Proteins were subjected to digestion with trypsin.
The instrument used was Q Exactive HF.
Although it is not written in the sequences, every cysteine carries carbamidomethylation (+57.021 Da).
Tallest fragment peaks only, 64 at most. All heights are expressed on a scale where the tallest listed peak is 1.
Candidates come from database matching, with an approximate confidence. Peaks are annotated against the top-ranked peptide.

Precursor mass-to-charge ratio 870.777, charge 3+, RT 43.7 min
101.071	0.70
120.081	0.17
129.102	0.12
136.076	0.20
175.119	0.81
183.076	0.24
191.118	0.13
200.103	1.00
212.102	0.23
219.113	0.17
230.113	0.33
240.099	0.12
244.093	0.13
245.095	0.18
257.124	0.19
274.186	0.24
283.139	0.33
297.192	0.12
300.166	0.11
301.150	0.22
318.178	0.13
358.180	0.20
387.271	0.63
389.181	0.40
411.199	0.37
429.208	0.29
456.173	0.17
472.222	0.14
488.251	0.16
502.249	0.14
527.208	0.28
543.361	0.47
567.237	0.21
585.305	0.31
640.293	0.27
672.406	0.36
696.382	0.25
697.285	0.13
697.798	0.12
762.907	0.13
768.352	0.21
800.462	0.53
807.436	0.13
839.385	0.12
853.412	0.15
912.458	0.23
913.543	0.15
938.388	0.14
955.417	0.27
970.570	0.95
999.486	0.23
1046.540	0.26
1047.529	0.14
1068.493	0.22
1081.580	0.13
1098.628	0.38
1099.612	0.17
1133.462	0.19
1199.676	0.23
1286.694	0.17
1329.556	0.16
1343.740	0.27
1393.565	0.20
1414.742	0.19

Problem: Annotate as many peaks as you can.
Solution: 175.119 y_1 +R | 274.186 y_2 +V | 387.271 y_3 +L | 543.361 y_5 +GV | 672.406 y_6 +E | 800.462 y_7 +Q | 913.543 y_8 +L | 970.570 y_9 +G | 1098.628 y_10 +Q | 1199.676 y_11 +T | 1286.694 y_12 +S | 1343.740 y_13 +G | 1414.742 y_14 +A | 200.103 b_2 +AQ | 301.150 b_3 +T | 429.208 b_4 +Q | 955.417 b_9 | 1068.493 b_10 +I | 762.907 y_15-H2O++ | 183.076 b_2-NH3 | 283.139 b_3-H2O | 411.199 b_4-H2O | 938.388 b_9-NH3 | 212.102 QT-H2O internal | 230.113 QT internal | 244.093 DQ internal | 257.124 QAG internal | 456.173 QPDD internal | 527.208 PDDQA internal | 640.293 PDDQAI internal | 101.071 Q immonium

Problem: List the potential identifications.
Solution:
* AQTQPDDQAIQAGSTQGLQEGVLVR | very strong

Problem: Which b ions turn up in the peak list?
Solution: b2, b3, b4, b9 and b10.